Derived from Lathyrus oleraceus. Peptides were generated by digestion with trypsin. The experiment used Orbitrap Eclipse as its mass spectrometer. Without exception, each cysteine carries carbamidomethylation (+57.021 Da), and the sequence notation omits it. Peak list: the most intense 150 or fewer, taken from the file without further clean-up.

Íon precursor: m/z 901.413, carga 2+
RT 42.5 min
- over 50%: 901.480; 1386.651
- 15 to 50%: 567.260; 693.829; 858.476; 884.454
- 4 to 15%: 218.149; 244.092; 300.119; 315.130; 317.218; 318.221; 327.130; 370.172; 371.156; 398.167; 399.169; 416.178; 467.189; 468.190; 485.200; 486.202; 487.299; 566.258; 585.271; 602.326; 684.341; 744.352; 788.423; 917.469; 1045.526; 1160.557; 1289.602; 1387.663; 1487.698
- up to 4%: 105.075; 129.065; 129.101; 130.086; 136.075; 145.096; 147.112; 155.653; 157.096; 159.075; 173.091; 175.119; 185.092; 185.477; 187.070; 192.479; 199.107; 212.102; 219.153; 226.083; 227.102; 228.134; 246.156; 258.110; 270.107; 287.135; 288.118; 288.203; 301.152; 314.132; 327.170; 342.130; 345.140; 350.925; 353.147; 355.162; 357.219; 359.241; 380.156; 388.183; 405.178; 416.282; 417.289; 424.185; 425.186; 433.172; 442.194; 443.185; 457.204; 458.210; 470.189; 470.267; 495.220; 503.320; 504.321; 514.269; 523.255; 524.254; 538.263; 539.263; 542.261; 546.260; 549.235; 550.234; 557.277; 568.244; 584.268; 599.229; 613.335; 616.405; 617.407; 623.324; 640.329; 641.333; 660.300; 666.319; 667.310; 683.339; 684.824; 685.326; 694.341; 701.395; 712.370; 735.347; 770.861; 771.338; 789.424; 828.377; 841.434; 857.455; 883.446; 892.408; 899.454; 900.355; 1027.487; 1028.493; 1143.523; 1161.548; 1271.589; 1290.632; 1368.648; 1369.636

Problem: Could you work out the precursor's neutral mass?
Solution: It is 1800.811 Da, since (m/z − 1.00728) × 2 gives that value.

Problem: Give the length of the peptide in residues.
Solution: The peptide has 17 residues.

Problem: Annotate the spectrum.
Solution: {"175.119": "y1", "246.156": "y2", "359.241": "y3", "487.299": "y4", "602.326": "y5", "701.395": "y6", "788.423": "y7", "917.469": "y8", "1045.526": "y9", "1160.557": "y10", "1289.602": "y11", "1386.651": "y12", "693.829": "y12 2+", "1487.698": "y13", "744.352": "y13 2+", "129.065": "b2", "244.092": "b3", "315.130": "b4", "416.178": "b5", "899.454": "y8-H2O", "1028.493": "y9-NH3", "1143.523": "y10-NH3", "1271.589": "y11-H2O", "1368.648": "y12-H2O", "684.824": "y12-H2O 2+", "735.347": "y13-H2O 2+", "770.861": "y14-H2O 2+", "828.377": "y15-H2O 2+", "226.083": "b3-H2O", "398.167": "b5-H2O", "495.220": "b6-H2O", "287.135": "a4", "388.183": "a5", "892.408": "prec-H2O 2+", "145.096": "internal AT-CO", "159.075": "internal AD-CO", "173.091": "internal AT", "187.070": "internal AD", "199.107": "internal TP", "227.102": "internal PE", "258.110": "internal QQ[+0.9840]", "270.107": "internal DAT-H2O", "288.118": "internal DAT", "327.130": "internal QQ[+0.9840]S-H2O", "342.130": "internal PED", "345.140": "internal QQ[+0.9840]S", "470.189": "internal PEDQ", "599.229": "internal PEDQQ[+0.9840]", "399.169": "b5-H2O iso1", "685.326": "y12-H2O 2+ iso1", "789.424": "y7 iso1", "1387.663": "y12 iso1"}

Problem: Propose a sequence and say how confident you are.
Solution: GADATPEDQQ[+0.9840]SVDQIAR (high, 99%)

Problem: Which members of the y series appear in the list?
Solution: y1, y2, y3, y4, y5, y6, y7, y8, y9, y10, y11, y12 and y13.

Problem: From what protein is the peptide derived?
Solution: Plastid-lipid-associated protein 4 (KIW84_015819, A0A9D5BRU4, Pisum sativum), residues 91 to 107.

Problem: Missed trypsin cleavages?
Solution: No site was missed.